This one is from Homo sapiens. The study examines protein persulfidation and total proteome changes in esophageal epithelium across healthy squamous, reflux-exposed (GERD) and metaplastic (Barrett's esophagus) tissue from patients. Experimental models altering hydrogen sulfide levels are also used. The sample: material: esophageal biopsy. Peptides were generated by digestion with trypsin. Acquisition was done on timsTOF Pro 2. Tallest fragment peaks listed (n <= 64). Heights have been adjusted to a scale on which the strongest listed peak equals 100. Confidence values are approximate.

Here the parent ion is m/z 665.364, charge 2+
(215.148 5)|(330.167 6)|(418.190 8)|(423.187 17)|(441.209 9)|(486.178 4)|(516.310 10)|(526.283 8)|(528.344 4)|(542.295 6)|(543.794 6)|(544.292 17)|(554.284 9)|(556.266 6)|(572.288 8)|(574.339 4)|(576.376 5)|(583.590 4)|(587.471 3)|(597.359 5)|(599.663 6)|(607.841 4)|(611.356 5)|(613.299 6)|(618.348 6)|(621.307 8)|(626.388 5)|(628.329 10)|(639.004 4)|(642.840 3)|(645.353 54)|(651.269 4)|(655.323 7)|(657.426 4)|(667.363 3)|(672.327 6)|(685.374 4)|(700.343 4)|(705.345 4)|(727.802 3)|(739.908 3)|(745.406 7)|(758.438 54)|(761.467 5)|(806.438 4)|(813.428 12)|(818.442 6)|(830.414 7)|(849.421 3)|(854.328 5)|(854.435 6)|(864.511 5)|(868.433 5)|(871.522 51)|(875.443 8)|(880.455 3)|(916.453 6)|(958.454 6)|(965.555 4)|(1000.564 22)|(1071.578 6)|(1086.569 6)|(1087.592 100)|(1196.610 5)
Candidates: {"ELSELIEQLQK": "99%"}
PTMs: none
Formula: C58H100N14O21
Share of listed intensity explained: 55%
Precursor neutral mass: 1328.713 Da
Assigned peaks: 516.310 -> y4 | 645.353 -> y5 | 758.438 -> y6 | 871.522 -> y7 | 1000.564 -> y8 | 1087.592 -> y9 | 330.167 -> b3 | 572.288 -> b5 | 685.374 -> b6 | 628.329 -> y5-NH3 | 554.284 -> b5-H2O | 667.363 -> b6-H2O | 544.292 -> a5